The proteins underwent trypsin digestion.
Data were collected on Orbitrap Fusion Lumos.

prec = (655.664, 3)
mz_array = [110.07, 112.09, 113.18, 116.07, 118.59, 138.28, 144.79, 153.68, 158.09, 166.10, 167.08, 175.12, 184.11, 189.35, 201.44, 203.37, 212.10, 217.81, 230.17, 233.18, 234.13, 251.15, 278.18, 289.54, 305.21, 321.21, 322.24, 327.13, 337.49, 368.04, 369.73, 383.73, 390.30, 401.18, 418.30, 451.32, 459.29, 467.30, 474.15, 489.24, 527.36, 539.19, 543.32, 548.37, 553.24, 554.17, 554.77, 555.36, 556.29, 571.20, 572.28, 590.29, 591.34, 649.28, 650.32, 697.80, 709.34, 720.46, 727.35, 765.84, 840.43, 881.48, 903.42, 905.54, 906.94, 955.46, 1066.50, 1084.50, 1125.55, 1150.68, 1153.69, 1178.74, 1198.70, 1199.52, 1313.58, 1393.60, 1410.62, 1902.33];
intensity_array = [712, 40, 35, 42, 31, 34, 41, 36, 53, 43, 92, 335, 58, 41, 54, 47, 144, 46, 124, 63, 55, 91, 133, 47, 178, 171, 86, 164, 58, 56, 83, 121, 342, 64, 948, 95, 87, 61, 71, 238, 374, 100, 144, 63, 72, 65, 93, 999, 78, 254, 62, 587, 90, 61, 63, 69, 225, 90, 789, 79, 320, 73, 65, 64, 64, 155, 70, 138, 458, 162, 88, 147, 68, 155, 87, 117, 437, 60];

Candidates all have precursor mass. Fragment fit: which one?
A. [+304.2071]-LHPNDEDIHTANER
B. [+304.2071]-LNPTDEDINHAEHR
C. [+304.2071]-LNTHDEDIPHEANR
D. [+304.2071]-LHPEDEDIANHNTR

Candidate A. b and y ion matches: 16 for A, 2 for B, 3 for C and 6 for D.

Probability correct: 99%
Fragment ions: 110.07 imm. H, 112.09 imm. R-NH3, 158.09 y1-NH3, 175.12 y1, 184.11 PN-CO internal, 212.10 PN internal, 251.15 IH internal, 278.18 b2++, 305.21 intact tag, 327.13 PND internal, 383.73 b4++, 390.30 a1, 401.18 y3-NH3, 418.30 b1, 474.15 NDED internal, 489.24 y4, 527.36 a2, 554.77 b7-NH3++, 555.36 b2, 571.20 PNDED internal, 572.28 y5-H2O, 590.29 y5, 709.34 y6-H2O, 727.35 y6, 840.43 y7, 881.48 b5, 955.46 y8, 1066.50 y9-H2O, 1084.50 y9, 1125.55 b7, 1199.52 y10, 1313.58 y11, 1393.60 y12-NH3, 1410.62 y12